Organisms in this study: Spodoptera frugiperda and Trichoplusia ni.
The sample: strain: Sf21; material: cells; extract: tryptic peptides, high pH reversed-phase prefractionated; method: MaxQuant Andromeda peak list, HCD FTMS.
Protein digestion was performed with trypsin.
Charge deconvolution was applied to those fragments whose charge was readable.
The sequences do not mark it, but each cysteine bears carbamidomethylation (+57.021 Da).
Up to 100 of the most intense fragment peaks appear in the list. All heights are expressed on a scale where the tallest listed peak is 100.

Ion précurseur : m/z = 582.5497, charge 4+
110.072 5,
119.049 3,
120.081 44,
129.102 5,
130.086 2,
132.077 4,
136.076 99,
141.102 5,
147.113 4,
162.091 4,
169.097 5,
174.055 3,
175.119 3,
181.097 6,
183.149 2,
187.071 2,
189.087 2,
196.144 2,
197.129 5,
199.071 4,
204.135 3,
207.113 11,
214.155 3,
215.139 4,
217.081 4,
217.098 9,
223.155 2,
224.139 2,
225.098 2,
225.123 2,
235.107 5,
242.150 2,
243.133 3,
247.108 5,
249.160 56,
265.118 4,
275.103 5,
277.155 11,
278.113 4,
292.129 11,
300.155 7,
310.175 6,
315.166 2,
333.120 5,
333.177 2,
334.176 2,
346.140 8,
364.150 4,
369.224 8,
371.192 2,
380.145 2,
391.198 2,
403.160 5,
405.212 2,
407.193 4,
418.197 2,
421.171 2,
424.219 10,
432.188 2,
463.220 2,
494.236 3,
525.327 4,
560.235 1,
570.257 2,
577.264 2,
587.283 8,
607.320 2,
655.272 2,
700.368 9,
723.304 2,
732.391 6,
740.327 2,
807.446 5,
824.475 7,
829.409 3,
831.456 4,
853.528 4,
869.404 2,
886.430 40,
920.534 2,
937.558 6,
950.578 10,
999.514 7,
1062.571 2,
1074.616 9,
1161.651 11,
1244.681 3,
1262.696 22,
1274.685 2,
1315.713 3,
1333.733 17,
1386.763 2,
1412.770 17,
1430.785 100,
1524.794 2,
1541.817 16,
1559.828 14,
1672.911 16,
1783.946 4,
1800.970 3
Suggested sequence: FSEYQLEPATSHIGLERPPR - 0.99
Mods: none; Mass error: -0.4 ppm; Matched intensity: 65%; Neutral mass: 2326.170 Da; Residues whose order the peaks leave open: F1-S2, G14-E16
Interpreted peaks:
| m/z | ion |
|---|---|
| 175.12 | y1 |
| 369.22 | y3 |
| 525.33 | y4 |
| 824.48 | y7 |
| 937.56 | y8 |
| 1074.62 | y9 |
| 1161.65 | y10 |
| 1262.70 | y11 |
| 1333.73 | y12 |
| 1430.79 | y13 |
| 1559.83 | y14 |
| 1672.91 | y15 |
| 1800.97 | y16 |
| 235.11 | b2 |
| 364.15 | b3 |
| 655.27 | b5 |
| 807.45 | y7-NH3 |
| 920.53 | y8-NH3 |
| 1244.68 | y11-H2O |
| 1315.71 | y12-H2O |
| 1412.77 | y13-H2O |
| 1541.82 | y14-H2O |
| 1783.95 | y16-NH3 |
| 217.10 | b2-H2O |
| 346.14 | b3-H2O |
| 207.11 | a2 |
| 141.10 | int(PA-CO) |
| 169.10 | int(PA) |
| 189.09 | int(TS) |
| 199.07 | int(SE-H2O) |
| 214.16 | int(QL-CO) |
| 215.14 | int(LE-CO) |
| 217.08 | int(SE) |
| 225.10 | int(SH) |
| 225.12 | int(LE-H2O) |
| 242.15 | int(QL) |
| 243.13 | int(LE) |
| 292.13 | int(YQ) |
| 300.16 | int(GLE) |
| 371.19 | int(QLE) |
| 380.15 | int(SEY) |
| 403.16 | int(EYQ-H2O) |
| 405.21 | int(YQL) |
| 421.17 | int(EYQ) |
| 494.24 | int(PATSH) |
| 607.32 | int(PATSHI) |
| 110.07 | H immonium |
| 120.08 | F immonium |
| 136.08 | Y immonium |